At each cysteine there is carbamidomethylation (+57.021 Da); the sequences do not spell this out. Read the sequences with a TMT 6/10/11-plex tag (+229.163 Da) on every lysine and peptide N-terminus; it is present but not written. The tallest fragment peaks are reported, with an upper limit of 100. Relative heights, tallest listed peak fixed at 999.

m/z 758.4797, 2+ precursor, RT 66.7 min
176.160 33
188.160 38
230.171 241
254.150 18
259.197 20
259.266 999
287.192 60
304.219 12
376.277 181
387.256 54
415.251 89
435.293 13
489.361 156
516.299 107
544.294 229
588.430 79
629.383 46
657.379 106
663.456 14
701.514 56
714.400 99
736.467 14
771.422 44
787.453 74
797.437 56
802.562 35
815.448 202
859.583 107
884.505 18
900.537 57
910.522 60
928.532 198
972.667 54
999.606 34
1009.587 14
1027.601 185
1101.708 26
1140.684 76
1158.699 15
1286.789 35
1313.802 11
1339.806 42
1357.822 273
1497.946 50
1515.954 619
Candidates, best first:
* GQELGTLVLK - 99%
Mods: only the fixed ones
Chemical formula: C63[13C]8H124N14[15N]2O19
Theoretical neutral mass: 1514.9438 Da
Explained intensity: 67%
Bond coverage: 9 of 9
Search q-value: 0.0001
Source protein: D-alanyl-D-alanine carboxypeptidase DacF (dacF, P38422)
Taxon: Bacillus subtilis
Observed mass: 1514.945 Da
Order taken from the database: none
Peak assignments: 376.277 = y1; 489.361 = y2; 588.430 = y3; 701.514 = y4; 802.562 = y5; 859.583 = y6; 972.667 = y7; 1101.708 = y8; 287.192 = b1; 415.251 = b2; 544.294 = b3; 657.379 = b4; 714.400 = b5; 815.448 = b6; 928.532 = b7; 1027.601 = b8; 1140.684 = b9; 797.437 = b6-H2O; 910.522 = b7-H2O; 1009.587 = b8-H2O; 259.197 = a1; 387.256 = a2; 516.299 = a3; 629.383 = a4; 787.453 = a6; 900.537 = a7; 999.606 = a8; 1515.954 = parent; 230.171 = cleaved tag

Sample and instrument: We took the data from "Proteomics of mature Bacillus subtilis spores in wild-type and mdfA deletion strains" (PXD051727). Sample species: Bacillus subtilis PY79. Experimental condition: strain: PY79; material: mature spores; extract: high pH reversed-phase peptide fraction; fraction: 5. Cleaved with trypsin. These spectra were measured on Orbitrap Fusion.